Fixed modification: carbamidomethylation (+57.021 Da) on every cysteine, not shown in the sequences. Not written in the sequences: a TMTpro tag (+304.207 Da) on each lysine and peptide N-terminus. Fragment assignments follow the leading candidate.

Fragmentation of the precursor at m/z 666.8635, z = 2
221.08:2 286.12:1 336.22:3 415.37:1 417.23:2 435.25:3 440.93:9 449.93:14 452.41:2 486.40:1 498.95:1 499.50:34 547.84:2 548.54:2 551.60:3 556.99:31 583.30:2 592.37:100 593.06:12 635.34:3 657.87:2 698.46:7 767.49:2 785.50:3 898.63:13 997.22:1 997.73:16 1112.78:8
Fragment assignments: y2 +AM (221.08) | y3 +D (336.22) | y4 +V (435.25) | y6 +SL (635.34) | b1 +F (452.41) | b2 +V (551.60) | b3 +F (698.46) | b4 +S (785.50) | b5 +L (898.63) | b6 +V (997.73) | b7 +D (1112.78) | y4-18 (417.23) | b4-18 (767.49) | precursor-18^2 (657.87)
Putative peptide: FVFSLVDAM
Estimated probability: 99%
Lower-ranked matches: none in contention
Modifications: only the fixed ones

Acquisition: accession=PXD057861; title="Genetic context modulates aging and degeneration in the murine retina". Sampled organism(s): Mus musculus. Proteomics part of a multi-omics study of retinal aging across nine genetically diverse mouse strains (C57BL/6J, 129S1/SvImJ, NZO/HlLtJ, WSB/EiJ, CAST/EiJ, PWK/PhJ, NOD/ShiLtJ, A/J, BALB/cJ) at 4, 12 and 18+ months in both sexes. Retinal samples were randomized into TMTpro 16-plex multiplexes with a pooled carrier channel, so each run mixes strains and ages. Recorded for this sample: material: retina; mixed conditions: nine mouse strains at 4, 12 and 18 months, both sexes, plus pooled carrier channel. The proteins underwent trypsin digestion. Instrument: Orbitrap Eclipse (fragmentation by CID). Fragment tolerance: 0.5 m/z.